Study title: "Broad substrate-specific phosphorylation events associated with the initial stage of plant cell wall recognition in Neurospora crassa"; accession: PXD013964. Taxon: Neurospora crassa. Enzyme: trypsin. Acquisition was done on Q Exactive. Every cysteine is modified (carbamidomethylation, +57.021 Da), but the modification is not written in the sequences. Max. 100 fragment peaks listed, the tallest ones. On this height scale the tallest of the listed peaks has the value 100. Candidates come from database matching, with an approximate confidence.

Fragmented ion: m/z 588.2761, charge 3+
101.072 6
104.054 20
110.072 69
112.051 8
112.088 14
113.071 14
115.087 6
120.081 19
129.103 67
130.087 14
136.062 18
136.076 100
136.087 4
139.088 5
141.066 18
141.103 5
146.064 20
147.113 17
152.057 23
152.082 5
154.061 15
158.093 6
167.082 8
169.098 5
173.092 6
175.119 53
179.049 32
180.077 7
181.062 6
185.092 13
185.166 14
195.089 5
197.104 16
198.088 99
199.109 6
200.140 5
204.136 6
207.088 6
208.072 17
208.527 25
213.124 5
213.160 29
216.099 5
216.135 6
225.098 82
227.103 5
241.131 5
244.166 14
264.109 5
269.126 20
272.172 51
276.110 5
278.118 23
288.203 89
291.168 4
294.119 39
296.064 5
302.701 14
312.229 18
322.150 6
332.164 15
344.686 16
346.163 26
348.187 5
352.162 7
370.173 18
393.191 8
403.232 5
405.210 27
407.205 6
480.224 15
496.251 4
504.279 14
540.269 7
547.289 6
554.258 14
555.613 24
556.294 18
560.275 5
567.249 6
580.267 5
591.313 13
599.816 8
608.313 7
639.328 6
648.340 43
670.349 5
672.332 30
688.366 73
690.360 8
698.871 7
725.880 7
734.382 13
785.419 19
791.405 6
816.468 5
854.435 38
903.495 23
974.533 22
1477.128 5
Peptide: T[+79.9663]GGATPSHASKPSVGGSGK
Conf.: secure, 99%
Other possibilities: none
Mods: phosphorylation on T1; Monoisotopic mass: 1761.8047 Da; Explained intensity: 42%; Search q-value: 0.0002; Protein: Fimbrin (fim, Q7RVP7); Organism: Neurospora crassa; Precursor neutral mass: 1761.806 Da; Residues whose order the peaks leave open: none
Assigned peaks: b3-H3PO4 at 198.088, y8 at 688.366, imm. H at 110.072, y1-H2O at 129.103, y14++ at 648.340, y5 at 405.210, b8-H3PO4++ at 346.163, prec-H3PO4+++ at 555.613, y10 at 903.495, y11 at 974.533, b4-H3PO4 at 269.126, b5-H3PO4 at 370.173, b2-H3PO4 at 141.066, y12++ at 556.294, y1 at 147.113, y8++ at 344.686, PSHAS internal at 480.224, y6 at 504.279, b7-H3PO4 at 554.258, y1-NH3 at 130.087, y7 at 591.313, y16++ at 734.382, PSHA internal at 393.191, y15-NH3++ at 690.360, y13++ at 599.816, y15++ at 698.871, y16-NH3++ at 725.880, PSHASK internal at 608.313, y12-H2O++ at 547.289, y2 at 204.136, y14-H2O++ at 639.328, PSH internal at 322.150, y18++ at 791.405, b3 at 296.064, y8-H2O at 670.349, y9 at 816.468, y4 at 348.187, y3 at 291.168